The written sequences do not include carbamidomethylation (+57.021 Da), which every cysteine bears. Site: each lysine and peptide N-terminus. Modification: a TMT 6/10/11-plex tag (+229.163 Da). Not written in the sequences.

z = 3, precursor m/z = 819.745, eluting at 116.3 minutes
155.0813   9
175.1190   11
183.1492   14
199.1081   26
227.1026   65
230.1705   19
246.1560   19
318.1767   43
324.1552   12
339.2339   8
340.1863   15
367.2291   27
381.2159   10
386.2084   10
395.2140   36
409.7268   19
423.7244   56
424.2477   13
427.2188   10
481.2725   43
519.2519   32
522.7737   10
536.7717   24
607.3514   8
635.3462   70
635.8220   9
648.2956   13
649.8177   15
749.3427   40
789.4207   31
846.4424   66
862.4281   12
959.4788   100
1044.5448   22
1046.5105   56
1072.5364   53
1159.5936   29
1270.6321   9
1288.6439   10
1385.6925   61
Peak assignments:
* 175.1190 = y1 +R
* 246.1560 = y2 +A
* 519.2519 = y5 +GSE
* 648.2956 = y6 +E
* 749.3427 = y7 +T
* 862.4281 = y8 +I
* 959.4788 = y9 +P
* 1046.5105 = y10 +S
* 1159.5936 = y11 +L
* 1288.6439 = y12 +E
* 1385.6925 = y13 +P
* 367.2291 = b1 +H
* 424.2477 = b2 +G
* 481.2725 = b3 +G
* 635.3462 = b5 +PG
* 318.1767 = b5++
* 789.4207 = b7 +PG
* 395.2140 = b7++
* 846.4424 = b8 +G
* 423.7244 = b8++
* 1072.5364 = b10 +PE
* 536.7717 = b10++
* 649.8177 = b12++ +PE
* 1270.6321 = y12-H2O
* 635.8220 = y12-H2O++
* 386.2084 = b7-H2O++
* 339.2339 = a1
* 607.3514 = a5
* 1044.5448 = a10
* 155.0813 = int. GP
* 199.1081 = int. PE-CO
* 227.1026 = int. PE
* 324.1552 = int. PEP
* 340.1863 = int. PEL
* 427.2188 = int. PELS
* 230.1705 = cleaved tag
Sequence: HGGPGPGGPEPELSPITEGSEAR
How sure: 0.99
Elemental formula: C102[13C]4H166N29[15N]O37
Theoretical neutral mass: 2456.2135 Da
Matched intensity: 95%
Backbone bonds with an ion: 17 of 22
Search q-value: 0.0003
Source protein: RelA-associated inhibitor (PPP1R13L, Q8WUF5)
Species: Homo sapiens
Observed mass: 2456.213 Da
Order not fixed by the main ion series: P4-G5, P6-G7, P9-E10, G19-E21

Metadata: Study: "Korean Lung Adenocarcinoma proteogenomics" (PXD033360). In terms of species, the sample is from Homo sapiens. Recorded for this sample: material: lung tissue; clinical group: never-smoker lung adenocarcinoma without EGFR or ALK alteration; extract: tryptic peptides, high-pH reversed-phase fraction, global proteome; fraction: 8. The proteins underwent trypsin digestion. Which instrument and fragmentation? Q Exactive and HCD.